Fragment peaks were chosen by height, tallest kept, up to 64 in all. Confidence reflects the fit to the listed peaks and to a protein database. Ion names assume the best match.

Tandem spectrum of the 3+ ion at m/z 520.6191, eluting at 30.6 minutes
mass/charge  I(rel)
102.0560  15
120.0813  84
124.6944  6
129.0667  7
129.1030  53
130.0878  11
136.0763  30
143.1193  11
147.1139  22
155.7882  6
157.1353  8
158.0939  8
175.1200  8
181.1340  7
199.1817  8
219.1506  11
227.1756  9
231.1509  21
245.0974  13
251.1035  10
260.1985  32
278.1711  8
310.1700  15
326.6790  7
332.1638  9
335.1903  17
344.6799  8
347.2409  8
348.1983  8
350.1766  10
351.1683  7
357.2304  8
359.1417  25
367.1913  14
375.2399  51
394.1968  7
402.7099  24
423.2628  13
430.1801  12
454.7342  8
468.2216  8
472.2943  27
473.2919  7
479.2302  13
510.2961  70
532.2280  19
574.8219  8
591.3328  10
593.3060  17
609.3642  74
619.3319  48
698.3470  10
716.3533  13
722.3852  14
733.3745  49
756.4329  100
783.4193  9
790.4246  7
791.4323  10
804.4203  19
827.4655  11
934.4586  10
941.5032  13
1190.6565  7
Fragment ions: 147.1139 = y1; 260.1985 = y2; 423.2628 = y3; 510.2961 = y4; 609.3642 = y5; 756.4329 = y6; 827.4655 = y7; 593.3060 = y10(2+); 375.2399 = b3; 472.2943 = b4; 619.3319 = b5; 310.1700 = b5(2+); 733.3745 = b6; 367.1913 = b6(2+); 402.7099 = b7(2+); 129.1030 = y1-H2O; 130.0878 = y1-NH3; 357.2304 = b3-H2O; 716.3533 = b6-NH3; 394.1968 = b7-NH3(2+); 934.4586 = b8-NH3; 591.3328 = a5; 245.0974 = internal PM[Oxidation]; 251.1035 = internal SY; 359.1417 = internal PM[Oxidation]N; 430.1801 = internal PM[Oxidation]NA; 120.0813 = imm F; 136.0763 = imm Y
Top hit: KVFPM[Oxidation]NAFVSYLK
Conf.: 0.99
Also possible: none found
Molecular formula: C75H114N16O18S
Theoretical neutral mass: 1558.8218 Da
Precursor mass error: +8.8 ppm
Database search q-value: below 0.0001
Source protein: Uncharacterized protein (C3Y92_17685, A0A4P6HQB5)
Residues: 6-18

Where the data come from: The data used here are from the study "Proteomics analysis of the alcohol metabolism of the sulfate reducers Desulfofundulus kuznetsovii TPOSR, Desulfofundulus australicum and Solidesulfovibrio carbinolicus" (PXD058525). Experimental condition: material: cells; genotype: wild type; treatment: electron donor: methanol; dose: 20 mM; medium: sulfate basal medium with cobalt and vitamin B12; time: mid-exponential phase. Peptides were produced with trypsin as the protease. Fragmentation was carried out by HCD, with Orbitrap Exploris 480 as the instrument.